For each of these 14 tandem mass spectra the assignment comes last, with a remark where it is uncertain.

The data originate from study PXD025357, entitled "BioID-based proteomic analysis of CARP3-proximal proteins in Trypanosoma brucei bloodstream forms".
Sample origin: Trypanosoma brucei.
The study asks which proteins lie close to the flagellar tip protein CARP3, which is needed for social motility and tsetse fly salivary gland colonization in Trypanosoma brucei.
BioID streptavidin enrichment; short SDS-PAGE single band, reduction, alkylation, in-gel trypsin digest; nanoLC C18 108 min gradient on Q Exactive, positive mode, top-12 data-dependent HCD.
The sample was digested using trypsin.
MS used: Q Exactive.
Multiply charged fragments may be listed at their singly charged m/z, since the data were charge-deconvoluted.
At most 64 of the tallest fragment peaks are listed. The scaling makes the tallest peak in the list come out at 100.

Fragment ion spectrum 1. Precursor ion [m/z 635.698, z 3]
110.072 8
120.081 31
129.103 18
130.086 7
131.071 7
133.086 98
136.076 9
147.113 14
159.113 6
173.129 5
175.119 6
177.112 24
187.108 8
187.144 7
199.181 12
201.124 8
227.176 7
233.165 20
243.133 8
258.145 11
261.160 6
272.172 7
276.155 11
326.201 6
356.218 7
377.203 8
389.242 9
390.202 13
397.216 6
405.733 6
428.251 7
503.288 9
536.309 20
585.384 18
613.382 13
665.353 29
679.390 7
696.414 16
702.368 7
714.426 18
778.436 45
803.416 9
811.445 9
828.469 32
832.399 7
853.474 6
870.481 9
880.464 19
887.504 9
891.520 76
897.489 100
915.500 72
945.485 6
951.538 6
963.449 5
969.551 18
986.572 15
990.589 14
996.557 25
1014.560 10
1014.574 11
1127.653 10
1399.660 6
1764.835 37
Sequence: RAK[Carbamidomethyl]SLTNSVLIEFLEK
Estimated probability: 55%
Other contenders: [Carbamidomethyl]-RAKSLTNSVLIEFLEK (15%)
Annotation, assuming the first:
147.11  y1
276.16  y2
389.24  y3
536.31  y4
665.35  y5
778.44  y6
891.52  y7
990.59  y8
613.38  b5
714.43  b6
828.47  b7
915.50  b8
1014.57  b9
1127.65  b10
129.10  y1-H2O
130.09  y1-NH3
258.15  y2-H2O
696.41  b6-H2O
811.45  b7-NH3
405.73  b7-H2O²⁺
897.49  b8-H2O
996.56  b9-H2O
585.38  a5
887.50  a8
986.57  a9
159.11  internal-SV-CO
173.13  internal-SL-CO
187.11  internal-SV
199.18  internal-LI-CO
201.12  internal-SL
227.18  internal-LI
233.17  internal-FL-CO
243.13  internal-IE
261.16  internal-FL
356.22  internal-LIE
390.20  internal-IEF
503.29  internal-LIEF
120.08  Imm-F

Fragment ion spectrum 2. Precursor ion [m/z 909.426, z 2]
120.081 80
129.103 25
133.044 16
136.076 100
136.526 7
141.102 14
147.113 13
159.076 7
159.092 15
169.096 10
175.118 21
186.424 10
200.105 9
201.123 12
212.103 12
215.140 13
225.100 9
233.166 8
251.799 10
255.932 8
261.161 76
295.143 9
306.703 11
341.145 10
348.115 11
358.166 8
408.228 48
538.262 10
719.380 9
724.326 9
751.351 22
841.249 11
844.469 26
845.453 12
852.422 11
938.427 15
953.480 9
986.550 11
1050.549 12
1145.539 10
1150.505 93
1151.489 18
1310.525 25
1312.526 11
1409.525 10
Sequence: IFFVC[Carbamidomethyl]PDVDGNSSGFR with an M+1 precursor
Estimated probability: 75%
Annotation:
175.12  y1
724.33  y7
938.43  y9
1310.53  y12
261.16  b2
408.23  b3
1150.51  b10
233.17  a2
295.14  internal-FF
120.08  Imm-F
133.04  Imm-C(cam)

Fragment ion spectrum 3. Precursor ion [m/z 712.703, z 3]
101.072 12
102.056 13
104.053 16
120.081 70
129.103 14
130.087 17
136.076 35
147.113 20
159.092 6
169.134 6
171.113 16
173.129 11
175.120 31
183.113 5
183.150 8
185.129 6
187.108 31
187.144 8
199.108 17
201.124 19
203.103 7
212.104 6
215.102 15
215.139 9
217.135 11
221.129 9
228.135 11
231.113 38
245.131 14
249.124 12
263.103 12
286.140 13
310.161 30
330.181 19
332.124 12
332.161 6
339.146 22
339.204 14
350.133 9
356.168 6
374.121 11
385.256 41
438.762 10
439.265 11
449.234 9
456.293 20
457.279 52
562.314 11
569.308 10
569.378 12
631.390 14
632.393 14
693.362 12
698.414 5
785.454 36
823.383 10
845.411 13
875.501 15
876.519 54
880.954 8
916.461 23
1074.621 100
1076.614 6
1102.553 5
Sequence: TTPLQMVYVSVAEC[Carbamidomethyl]VPNVK with an M+1 precursor
Estimated probability: 90%
Cleavages seen: 6 of 18
Annotation:
147.11  y1
457.28  y4
845.41  y7
916.46  y8
1102.55  y10
203.10  b2
129.10  y1-H2O
130.09  y1-NH3
439.27  y4-H2O
101.07  Imm-Q
102.06  Imm-E
104.05  Imm-M
136.08  Imm-Y

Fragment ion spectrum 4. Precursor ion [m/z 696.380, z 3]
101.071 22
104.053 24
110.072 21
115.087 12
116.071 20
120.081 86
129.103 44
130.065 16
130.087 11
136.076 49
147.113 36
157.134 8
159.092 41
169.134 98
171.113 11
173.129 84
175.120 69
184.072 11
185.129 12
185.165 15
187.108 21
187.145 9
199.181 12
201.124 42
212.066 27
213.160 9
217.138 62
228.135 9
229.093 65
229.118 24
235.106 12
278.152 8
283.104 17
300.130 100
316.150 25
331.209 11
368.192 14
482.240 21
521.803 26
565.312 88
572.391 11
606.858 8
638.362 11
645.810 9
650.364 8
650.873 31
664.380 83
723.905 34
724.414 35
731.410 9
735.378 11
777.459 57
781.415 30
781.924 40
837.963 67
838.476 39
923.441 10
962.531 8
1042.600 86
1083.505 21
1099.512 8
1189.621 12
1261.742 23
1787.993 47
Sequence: NNALLDFSAVGGNIEAALK[Methyl]R
Estimated probability: 75%
Other contenders: NNALLDFSAVGGNIE[Methyl]AALKR (10%)
Annotation, assuming the first:
175.12  y1
572.39  y5
1042.60  y10
521.80  y10²⁺
606.86  y12²⁺
650.36  y13²⁺
723.91  y14²⁺
781.42  y15²⁺
837.96  y16²⁺
1787.99  y17
229.09  b2
300.13  b3
212.07  b2-NH3
283.10  b3-NH3
228.14  internal-AVG
120.08  Imm-F

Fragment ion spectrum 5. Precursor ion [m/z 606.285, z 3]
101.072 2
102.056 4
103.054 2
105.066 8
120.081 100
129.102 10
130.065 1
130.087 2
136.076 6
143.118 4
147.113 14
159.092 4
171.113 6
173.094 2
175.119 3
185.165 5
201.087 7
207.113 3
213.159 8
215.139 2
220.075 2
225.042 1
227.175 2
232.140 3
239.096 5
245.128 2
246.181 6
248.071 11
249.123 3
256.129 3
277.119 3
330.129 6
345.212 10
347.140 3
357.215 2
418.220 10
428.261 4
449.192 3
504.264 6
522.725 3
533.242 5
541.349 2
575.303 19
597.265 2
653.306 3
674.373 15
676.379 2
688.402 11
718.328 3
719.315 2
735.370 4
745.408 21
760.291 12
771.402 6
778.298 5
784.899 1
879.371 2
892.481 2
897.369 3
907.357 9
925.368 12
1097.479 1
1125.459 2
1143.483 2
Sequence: EDVRDM[Dioxidation]FFAVAEEVK
Estimated probability: 85%
Cleavages seen: 8 of 14
Annotation:
147.11  y1
246.18  y2
504.26  y4
575.30  y5
674.37  y6
745.41  y7
892.48  y8
778.30  b6
925.37  b7
1143.48  b9
129.10  y1-H2O
130.09  y1-NH3
357.22  y3-H2O
597.27  b5-H2O
760.29  b6-H2O
907.36  b7-H2O
1125.46  b9-H2O
102.06  a1
143.12  internal-AV-CO
171.11  internal-AV
173.09  internal-AE-CO
201.09  internal-AE
330.13  internal-AEE
120.08  Imm-F

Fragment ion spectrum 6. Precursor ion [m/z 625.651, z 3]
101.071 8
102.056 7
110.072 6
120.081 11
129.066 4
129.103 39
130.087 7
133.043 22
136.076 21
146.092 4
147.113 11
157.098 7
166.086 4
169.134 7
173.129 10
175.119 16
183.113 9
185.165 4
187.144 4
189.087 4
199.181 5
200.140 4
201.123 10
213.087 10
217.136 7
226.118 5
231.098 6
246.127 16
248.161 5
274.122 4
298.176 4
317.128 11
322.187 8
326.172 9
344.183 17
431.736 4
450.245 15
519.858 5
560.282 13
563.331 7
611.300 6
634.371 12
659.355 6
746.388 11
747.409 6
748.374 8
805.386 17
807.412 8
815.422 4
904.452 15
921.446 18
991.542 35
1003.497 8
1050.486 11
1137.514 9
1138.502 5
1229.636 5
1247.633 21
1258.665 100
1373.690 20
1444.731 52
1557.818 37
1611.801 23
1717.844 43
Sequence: GVC[Carbamidomethyl]LADVRPAQQQEFR with an M+1 precursor
Estimated probability: 98%
Cleavages seen: 9 of 15
Annotation:
175.12  y1
322.19  y2
226.12  y3²⁺
1003.50  y8
1258.67  y10
1373.69  y11
1444.73  y12
1557.82  y13
1717.84  y14
157.10  b2
317.13  b3
129.10  a2
246.13  internal-C[Carbamidomethyl]L-CO
274.12  internal-C[Carbamidomethyl]L
101.07  Imm-Q
102.06  Imm-E
120.08  Imm-F
133.04  Imm-C(cam)

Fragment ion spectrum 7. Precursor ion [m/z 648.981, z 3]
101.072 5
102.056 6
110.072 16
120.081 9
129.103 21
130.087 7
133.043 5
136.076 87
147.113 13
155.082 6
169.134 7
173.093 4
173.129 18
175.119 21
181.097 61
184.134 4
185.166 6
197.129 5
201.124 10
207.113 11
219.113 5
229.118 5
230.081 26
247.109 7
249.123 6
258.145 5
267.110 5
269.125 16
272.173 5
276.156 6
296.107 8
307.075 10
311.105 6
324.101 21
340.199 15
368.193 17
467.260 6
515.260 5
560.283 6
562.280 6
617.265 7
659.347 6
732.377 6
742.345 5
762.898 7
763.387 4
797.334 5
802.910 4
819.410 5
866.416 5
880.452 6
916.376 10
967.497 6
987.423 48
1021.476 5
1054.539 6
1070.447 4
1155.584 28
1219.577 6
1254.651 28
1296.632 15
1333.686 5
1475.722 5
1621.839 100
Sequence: YC[Carbamidomethyl]PGNVVTSSHK[Biotin]IEK
Estimated probability: 90%
Cleavages seen: 8 of 14
Annotation:
147.11  y1
276.16  y2
967.50  y6
1054.54  y7
1155.58  y8
1254.65  y9
762.90  y12²⁺
1621.84  y13
324.10  b2
129.10  y1-H2O
130.09  y1-NH3
258.15  y2-H2O
802.91  y13-NH3²⁺
296.11  a2
155.08  internal-PG
173.13  internal-VT-CO
201.12  internal-VT
269.13  internal-PGN
368.19  internal-PGNV
467.26  internal-PGNVV
102.06  Imm-E
110.07  Imm-H
133.04  Imm-C(cam)
136.08  Imm-Y

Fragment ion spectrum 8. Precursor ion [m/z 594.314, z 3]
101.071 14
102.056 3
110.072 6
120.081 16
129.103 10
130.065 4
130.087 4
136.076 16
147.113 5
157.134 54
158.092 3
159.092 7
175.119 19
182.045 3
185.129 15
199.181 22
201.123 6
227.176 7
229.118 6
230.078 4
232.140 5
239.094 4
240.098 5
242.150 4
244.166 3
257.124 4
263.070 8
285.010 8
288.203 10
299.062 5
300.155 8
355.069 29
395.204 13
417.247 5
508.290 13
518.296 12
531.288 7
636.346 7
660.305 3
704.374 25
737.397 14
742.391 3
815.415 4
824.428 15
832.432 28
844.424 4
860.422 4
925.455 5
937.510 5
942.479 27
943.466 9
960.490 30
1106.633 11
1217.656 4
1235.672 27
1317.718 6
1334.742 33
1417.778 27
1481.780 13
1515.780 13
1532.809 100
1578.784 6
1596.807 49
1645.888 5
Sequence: ALDMVEK[Carbamidomethyl]LSTQLYGR
Estimated probability: 60%
Other contenders: ALDM[Carbamidomethyl]VEKLSTQLYGR (5%)
Annotation, assuming the first:
175.12  y1
232.14  y2
395.20  y3
508.29  y4
636.35  y5
737.40  y6
824.43  y7
937.51  y8
1481.78  y12
1596.81  y13
185.13  b2
300.16  b3
844.42  b7
158.09  y1-NH3
1578.78  y13-H2O
157.13  a2
101.07  Imm-Q
102.06  Imm-E
136.08  Imm-Y

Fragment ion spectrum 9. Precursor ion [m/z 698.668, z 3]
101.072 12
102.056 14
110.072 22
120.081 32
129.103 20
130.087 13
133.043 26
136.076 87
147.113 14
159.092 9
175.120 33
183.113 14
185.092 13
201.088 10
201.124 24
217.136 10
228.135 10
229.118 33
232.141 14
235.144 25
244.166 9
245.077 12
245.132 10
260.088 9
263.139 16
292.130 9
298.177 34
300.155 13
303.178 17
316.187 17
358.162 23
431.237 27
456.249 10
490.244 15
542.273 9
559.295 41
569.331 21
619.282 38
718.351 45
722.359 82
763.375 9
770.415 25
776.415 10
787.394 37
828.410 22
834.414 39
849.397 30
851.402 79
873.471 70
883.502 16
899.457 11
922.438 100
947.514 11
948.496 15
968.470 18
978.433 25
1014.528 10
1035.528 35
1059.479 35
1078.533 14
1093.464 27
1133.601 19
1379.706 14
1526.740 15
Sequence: IGELK[Formyl]SGDAC[Carbamidomethyl]IAEYQQAGR
Estimated probability: 65%
Other contenders: IGELKS[Formyl]GDAC[Carbamidomethyl]IAEYQQAGR (20%)
Annotation, assuming the first:
175.12  y1
232.14  y2
303.18  y3
431.24  y4
559.30  y5
722.36  y6
851.40  y7
922.44  y8
1035.53  y9
300.16  b3
569.33  b5
828.41  b8
1059.48  b10
542.27  y5-NH3
260.09  internal-SGD
456.25  internal-GELK[Formyl]
101.07  Imm-Q
102.06  Imm-E
133.04  Imm-C(cam)
136.08  Imm-Y

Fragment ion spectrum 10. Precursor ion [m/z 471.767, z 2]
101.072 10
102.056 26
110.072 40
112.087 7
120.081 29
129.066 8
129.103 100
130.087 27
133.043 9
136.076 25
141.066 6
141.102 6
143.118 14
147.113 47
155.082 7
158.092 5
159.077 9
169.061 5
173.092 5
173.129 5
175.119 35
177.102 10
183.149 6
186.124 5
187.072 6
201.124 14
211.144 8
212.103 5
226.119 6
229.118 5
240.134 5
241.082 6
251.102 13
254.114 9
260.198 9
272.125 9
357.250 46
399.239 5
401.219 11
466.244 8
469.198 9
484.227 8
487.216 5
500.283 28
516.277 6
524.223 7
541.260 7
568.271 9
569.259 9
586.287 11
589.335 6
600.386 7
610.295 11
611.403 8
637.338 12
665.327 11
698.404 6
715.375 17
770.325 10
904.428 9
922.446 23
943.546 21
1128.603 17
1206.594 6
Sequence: [Formyl]-KDNTVPLK
Estimated probability: 65%
Other contenders: KDNT[Formyl]VPLK (10%); K[Formyl]DNTVPLK (5%)
Annotation, assuming the first:
147.11  y1
260.20  y2
357.25  y3
272.13  b2
487.22  b4
586.29  b5
130.09  y1-NH3
254.11  b2-H2O
568.27  b5-H2O
569.26  b5-NH3
665.33  b6-H2O
129.10  a1

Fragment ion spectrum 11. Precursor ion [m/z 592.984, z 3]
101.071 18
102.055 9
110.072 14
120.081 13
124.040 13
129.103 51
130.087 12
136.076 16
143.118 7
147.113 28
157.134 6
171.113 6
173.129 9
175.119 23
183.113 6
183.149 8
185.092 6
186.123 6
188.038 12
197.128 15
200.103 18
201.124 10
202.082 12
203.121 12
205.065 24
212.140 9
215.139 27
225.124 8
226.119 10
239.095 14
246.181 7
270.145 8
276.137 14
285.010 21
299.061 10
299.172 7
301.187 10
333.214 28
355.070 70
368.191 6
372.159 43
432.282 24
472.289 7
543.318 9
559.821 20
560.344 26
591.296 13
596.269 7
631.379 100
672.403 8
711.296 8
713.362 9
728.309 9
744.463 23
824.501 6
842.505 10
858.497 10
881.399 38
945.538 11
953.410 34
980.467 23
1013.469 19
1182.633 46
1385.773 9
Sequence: ELM[Oxidation]KPSQSNIAQVSVK with an M+2 precursor
Estimated probability: 99%
Cleavages seen: 9 of 15
Annotation:
147.11  y1
246.18  y2
333.21  y3
432.28  y4
560.34  y5
631.38  y6
744.46  y7
945.54  y9
1385.77  y13
129.10  y1-H2O
130.09  y1-NH3
543.32  y5-NH3
225.12  b2-H2O
372.16  b3-H2O
1013.47  b9-H2O
713.36  b13-NH3²⁺
102.06  a1
215.14  a2
299.17  internal-NIA
101.07  Imm-Q

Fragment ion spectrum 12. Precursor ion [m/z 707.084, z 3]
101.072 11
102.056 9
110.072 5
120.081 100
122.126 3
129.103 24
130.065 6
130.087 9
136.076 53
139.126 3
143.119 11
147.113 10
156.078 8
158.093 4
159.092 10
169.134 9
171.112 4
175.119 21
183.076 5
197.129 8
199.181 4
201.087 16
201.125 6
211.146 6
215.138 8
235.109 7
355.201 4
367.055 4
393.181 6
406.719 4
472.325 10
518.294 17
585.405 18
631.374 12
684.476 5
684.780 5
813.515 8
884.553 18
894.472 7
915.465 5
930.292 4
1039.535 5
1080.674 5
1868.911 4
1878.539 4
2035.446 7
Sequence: KNLYFLTASPVAEVLALIR with an M+1 precursor
Estimated probability: 85%
Other contenders: KN[Deamidated]LYFLTASPVAEVLALIR (5%)
Cleavages seen: 7 of 18
Annotation, assuming the first:
175.12  y1
472.33  y4
585.41  y5
684.48  y6
813.52  y7
884.55  y8
1080.67  y10
158.09  y1-NH3
143.12  internal-VA-CO
169.13  internal-PV-CO
171.11  internal-VA
183.08  internal-AE-H2O
197.13  internal-PV
201.09  internal-AE
215.14  internal-LT
102.06  Imm-E
120.08  Imm-F
136.08  Imm-Y

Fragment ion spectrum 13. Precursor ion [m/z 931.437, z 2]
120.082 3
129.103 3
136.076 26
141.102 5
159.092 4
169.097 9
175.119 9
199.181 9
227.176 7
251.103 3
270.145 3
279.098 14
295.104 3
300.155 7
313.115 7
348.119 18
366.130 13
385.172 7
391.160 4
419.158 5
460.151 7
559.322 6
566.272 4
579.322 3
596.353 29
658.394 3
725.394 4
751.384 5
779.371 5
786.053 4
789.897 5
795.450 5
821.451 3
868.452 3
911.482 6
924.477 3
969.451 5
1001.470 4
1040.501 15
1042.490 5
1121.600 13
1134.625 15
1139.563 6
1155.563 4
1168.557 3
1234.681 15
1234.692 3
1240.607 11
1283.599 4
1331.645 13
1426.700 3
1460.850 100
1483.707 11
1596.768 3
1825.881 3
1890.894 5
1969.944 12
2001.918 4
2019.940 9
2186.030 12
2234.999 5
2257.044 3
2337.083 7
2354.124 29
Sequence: ALDMFQ[Deamidated]DESVEPPVQR
Estimated probability: 80%
Annotation:
175.12  y1
596.35  y5
725.39  y6
1155.56  y10
300.16  b3
579.32  y5-NH3
120.08  Imm-F

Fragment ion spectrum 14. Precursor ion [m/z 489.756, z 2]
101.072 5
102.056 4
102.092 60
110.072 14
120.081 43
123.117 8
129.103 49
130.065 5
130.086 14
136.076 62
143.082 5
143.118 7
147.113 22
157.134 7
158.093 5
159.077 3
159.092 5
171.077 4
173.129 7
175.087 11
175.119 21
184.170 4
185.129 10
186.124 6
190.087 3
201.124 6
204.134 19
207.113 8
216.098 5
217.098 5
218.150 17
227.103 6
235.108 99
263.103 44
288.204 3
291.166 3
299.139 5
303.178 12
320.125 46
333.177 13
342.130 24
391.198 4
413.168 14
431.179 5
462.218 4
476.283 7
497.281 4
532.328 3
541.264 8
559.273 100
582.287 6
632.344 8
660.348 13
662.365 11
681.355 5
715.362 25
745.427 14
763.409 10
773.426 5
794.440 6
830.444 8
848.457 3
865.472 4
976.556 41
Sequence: ENTTLMLR with an M+1 precursor
Estimated probability: 65%
Annotation:
175.12  y1
288.20  y2
532.33  y4
559.27  b5
158.09  y1-NH3
541.26  b5-H2O
102.06  a1
216.10  a2